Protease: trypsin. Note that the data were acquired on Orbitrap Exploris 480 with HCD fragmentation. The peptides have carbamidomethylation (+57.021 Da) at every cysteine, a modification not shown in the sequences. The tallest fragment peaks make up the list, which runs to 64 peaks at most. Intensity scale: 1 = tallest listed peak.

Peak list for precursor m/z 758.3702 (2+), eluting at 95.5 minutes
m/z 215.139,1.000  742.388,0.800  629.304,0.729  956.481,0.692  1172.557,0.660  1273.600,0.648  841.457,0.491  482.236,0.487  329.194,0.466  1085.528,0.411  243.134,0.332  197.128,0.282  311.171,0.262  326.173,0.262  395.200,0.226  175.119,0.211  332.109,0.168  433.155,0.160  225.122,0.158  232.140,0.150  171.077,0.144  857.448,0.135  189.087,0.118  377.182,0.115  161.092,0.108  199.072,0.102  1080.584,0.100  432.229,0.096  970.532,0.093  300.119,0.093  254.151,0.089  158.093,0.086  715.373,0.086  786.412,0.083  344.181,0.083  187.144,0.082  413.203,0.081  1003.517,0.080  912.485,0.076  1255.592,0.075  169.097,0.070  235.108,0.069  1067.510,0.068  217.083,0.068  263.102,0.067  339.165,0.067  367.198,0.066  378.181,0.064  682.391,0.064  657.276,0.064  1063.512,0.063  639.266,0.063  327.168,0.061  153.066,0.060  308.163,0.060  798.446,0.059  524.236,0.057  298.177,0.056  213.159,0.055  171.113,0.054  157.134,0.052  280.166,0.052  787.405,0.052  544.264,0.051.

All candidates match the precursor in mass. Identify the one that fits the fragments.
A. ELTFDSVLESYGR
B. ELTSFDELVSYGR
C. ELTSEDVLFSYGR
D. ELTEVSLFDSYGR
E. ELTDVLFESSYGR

C: ELTSEDVLFSYGR.

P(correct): 99%
Fragment matches: 158.093 -> y1-NH3; 161.092 -> TS-CO internal; 171.077 -> TS-H2O internal; 175.119 -> y1; 189.087 -> TS internal; 199.072 -> SE-H2O internal; 213.159 -> VL internal; 215.139 -> a2; 217.083 -> SE internal; 225.122 -> b2-H2O; 232.140 -> y2; 235.108 -> FS internal; 243.134 -> b2; 326.173 -> b3-H2O; 332.109 -> SED internal; 344.181 -> b3; 378.181 -> y3-NH3; 395.200 -> y3; 413.203 -> b4-H2O; 433.155 -> TSED internal; 482.236 -> y4; 629.304 -> y5; 657.276 -> b6-H2O; 742.388 -> y6; 841.457 -> y7; 956.481 -> y8; 1067.510 -> y9-H2O; 1085.528 -> y9; 1172.557 -> y10; 1255.592 -> y11-H2O; 1273.600 -> y11
Further peaks fit a co-eluting peptide: LAMTELAAGTLDPGR (2+, m/z 758.40): 329.194 -> y3; 715.373 -> y7; 786.412 -> y8; 857.448 -> y9; 970.532 -> y10